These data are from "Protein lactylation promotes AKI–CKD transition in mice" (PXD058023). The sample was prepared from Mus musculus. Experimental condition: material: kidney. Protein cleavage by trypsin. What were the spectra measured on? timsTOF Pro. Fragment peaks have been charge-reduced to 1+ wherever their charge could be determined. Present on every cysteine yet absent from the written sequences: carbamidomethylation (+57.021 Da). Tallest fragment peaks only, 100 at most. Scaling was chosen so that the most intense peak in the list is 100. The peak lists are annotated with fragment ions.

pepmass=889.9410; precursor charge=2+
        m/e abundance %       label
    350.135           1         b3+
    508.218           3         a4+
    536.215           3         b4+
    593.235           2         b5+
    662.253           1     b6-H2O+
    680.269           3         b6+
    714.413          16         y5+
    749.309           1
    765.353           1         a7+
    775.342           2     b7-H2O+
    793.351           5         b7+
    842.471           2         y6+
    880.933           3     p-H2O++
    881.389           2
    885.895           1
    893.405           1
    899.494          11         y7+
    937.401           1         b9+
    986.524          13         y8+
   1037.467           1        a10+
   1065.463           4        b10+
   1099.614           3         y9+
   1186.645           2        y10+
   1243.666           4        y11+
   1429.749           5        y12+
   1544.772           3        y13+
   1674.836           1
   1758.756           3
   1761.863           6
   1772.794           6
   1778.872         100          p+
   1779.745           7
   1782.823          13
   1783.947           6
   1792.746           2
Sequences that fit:
#1 FSDWGSLSGQPK[+86.0368]VER: 0.90
Elemental formula: C79H119N21O26 | Theoretical neutral mass: 1777.8635 Da | Explained intensity: 80% | Bonds covered: 9 of 14 | Protein: Low-density lipoprotein receptor-related protein 2 (Lrp2, A2ARV4) | Location: 525-539 | Taxon: Mus musculus | Precursor neutral mass: 1777.867 Da | Peptide ends: one end was not made by the enzyme